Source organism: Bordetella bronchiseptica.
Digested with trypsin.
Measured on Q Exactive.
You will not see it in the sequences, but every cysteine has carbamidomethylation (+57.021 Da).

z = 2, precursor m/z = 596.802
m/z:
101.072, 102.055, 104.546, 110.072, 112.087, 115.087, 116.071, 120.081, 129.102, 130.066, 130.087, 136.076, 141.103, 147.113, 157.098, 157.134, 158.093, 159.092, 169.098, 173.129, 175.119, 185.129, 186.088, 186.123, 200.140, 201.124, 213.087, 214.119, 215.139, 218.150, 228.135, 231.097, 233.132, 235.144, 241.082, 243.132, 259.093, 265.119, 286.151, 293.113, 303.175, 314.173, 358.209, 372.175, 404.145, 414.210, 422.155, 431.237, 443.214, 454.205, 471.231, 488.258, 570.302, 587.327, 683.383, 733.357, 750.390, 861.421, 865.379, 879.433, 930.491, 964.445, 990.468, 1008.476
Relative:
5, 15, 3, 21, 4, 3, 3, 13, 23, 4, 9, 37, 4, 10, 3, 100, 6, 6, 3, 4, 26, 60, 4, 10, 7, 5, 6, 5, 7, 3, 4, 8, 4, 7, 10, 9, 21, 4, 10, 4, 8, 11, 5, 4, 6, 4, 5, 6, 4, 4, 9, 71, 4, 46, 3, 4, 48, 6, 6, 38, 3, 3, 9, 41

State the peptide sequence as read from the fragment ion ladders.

Precursor m/z 596.802, charge 2+, neutral mass 1191.589 Da.

For the y series, read from the C-terminus and start from water plus a proton (19.018):
y1 175.119: +156.101 = R
y2 303.175: +128.056 = Q
y3 431.237: +128.062 = Q
y4 488.258: +57.021 = G
y5 587.327: +99.069 = V
y6 750.390: +163.063 = Y
y7 879.433: +129.043 = E
y8 1008.476: +129.043 = E
The whole peptide (MH+) lies 184.12 above the last y ion, matching a gap that may be A + L/I (this step gives no order)

b ladder, starting at 1.007 for a proton, read from the N-terminus:
b2 185.129: +184.122 = a gap that may be A + L/I (this step gives no order)
b3 314.173: +129.044 = E
b4 443.214: +129.041 = E

Result: {184.122}EEYVGQQR, incomplete where a mass is shown.

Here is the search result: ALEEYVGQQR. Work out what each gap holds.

Gap 184.122 -> AL (184.121)
The whole peptide comes to 1191.588 Da, against 1191.589 measured.

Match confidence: near certain, 99%
Identified fragments:
101.072 → imm. Q
102.055 → imm. E
112.087 → imm. R-NH3
129.102 → int. VG-CO
136.076 → imm. Y
157.098 → int. VG
157.134 → a2
158.093 → y1-NH3
175.119 → y1
185.129 → b2
186.088 → int. GQ
215.139 → int. LE-CO
231.097 → int. EE-CO
241.082 → int. EE-H2O
243.132 → int. LE
259.093 → int. EE
265.119 → int. EY-CO
286.151 → y2-NH3
293.113 → int. EY
303.175 → y2
314.173 → b3
372.175 → int. LEE
404.145 → int. EEY-H2O
414.210 → y3-NH3
422.155 → int. EEY
431.237 → y3
443.214 → b4
471.231 → y4-NH3
488.258 → y4
570.302 → y5-NH3
587.327 → y5
733.357 → y6-NH3
750.390 → y6
861.421 → y7-H2O
879.433 → y7
990.468 → y8-H2O
1008.476 → y8